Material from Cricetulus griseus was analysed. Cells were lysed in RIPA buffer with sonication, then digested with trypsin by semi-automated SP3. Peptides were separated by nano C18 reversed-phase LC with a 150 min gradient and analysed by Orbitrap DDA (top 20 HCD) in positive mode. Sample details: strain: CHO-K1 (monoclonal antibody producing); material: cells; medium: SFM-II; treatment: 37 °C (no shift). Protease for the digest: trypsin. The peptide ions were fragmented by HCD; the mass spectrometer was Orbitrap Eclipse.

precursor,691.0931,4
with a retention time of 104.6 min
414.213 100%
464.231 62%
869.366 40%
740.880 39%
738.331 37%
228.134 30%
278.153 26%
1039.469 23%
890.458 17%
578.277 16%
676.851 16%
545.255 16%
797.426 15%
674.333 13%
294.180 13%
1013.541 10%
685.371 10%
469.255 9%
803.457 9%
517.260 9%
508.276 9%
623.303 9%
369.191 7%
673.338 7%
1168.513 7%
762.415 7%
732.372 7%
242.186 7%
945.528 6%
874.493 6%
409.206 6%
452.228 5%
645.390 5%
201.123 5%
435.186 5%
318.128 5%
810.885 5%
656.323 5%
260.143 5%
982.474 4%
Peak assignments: 294.18 = y2, 409.21 = y3, 508.28 = y4, 623.30 = y5, 738.33 = y6, 869.37 = y7, 435.19 = y7^2, 1039.47 = y9, 1168.51 = y10, 242.19 = b2, 676.85 = b13^2, 740.88 = b14^2, 797.43 = b15^2, 890.46 = b17^2, 732.37 = b14-NH3^2, 201.12 = internal TV
Candidates, best first:
- LKTVLSANADHMAQIEGLMDDVDFK: very strong, 99%
Elemental formula: C119H193N31O40S2
Theoretical neutral mass: 2760.3463 Da
Error: -1.1 ppm
Bonds covered: 12 of 24
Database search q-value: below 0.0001
Neutral mass: 2760.343 Da
Looks chimeric with: SKLEDIANAALAASAVTQVAK (3+, m/z 691.05): 645.39 = y6, 803.46 = y8, 874.49 = y9, 945.53 = y10